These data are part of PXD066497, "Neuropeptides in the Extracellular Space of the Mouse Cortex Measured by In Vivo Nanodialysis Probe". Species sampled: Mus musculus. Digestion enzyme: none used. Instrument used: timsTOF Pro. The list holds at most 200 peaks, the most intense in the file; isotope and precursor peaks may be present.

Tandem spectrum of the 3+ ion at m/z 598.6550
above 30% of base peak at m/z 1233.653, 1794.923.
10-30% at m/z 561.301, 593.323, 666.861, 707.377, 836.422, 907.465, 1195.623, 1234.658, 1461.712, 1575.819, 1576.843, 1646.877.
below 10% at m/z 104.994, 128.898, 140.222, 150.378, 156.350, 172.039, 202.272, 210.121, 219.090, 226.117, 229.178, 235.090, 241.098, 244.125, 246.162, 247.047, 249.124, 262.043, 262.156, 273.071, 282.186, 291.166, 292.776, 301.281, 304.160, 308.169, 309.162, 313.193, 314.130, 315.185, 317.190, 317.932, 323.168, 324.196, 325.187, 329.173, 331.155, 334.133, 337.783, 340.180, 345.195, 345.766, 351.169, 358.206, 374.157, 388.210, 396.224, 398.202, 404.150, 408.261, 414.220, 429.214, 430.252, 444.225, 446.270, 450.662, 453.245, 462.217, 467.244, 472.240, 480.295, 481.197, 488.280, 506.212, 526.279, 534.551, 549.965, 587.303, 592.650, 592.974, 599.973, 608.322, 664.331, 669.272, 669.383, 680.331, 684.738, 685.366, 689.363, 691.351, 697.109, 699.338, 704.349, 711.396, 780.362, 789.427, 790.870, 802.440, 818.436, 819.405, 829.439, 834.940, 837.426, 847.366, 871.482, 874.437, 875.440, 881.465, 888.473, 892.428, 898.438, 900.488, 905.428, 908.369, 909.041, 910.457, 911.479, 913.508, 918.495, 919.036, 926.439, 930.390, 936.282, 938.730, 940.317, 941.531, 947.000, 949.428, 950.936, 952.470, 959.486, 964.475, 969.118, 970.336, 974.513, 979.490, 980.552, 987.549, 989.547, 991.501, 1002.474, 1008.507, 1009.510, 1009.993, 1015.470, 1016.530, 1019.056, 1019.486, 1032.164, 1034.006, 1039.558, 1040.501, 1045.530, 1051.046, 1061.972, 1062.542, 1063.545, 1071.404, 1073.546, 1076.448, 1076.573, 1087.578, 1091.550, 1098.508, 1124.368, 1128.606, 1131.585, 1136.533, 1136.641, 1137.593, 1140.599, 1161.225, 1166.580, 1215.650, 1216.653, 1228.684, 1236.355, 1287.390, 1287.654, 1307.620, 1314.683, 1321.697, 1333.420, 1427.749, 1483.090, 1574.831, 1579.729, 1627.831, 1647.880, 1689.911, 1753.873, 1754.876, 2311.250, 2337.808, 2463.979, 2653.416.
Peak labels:
444.225 b4-H2O
446.270 y4
561.301 b5
592.650 precursor-H2O+++
592.974 precursor-NH3+++
608.322 y11-H2O++
666.861 y12++
689.363 y6-H2O
707.377 y6
836.422 y7
837.426 y7 iso1
907.465 y8
1008.507 y9
1009.510 y9 iso1
1087.578 b10
1215.650 y11-H2O
1216.653 y11-H2O iso1
1233.653 y11
1234.658 y11 iso1
1575.819 b14
1646.877 y15
1647.880 y15 iso1
Best candidate: FADKVPKTAENFRALS (prob. 99%)
Modified residues: none
Molecular formula: C81H128N22O24
Precursor mass error: -2.2 ppm
Explained intensity: 31%
Cleavages seen: 9 of 15
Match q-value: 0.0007
Protein's organism: Mus musculus
Neutral mass: 1792.943 Da
Order not shown by the fragments: A2-K4, P6-K7, N11-F12, R13-A14, L15-S16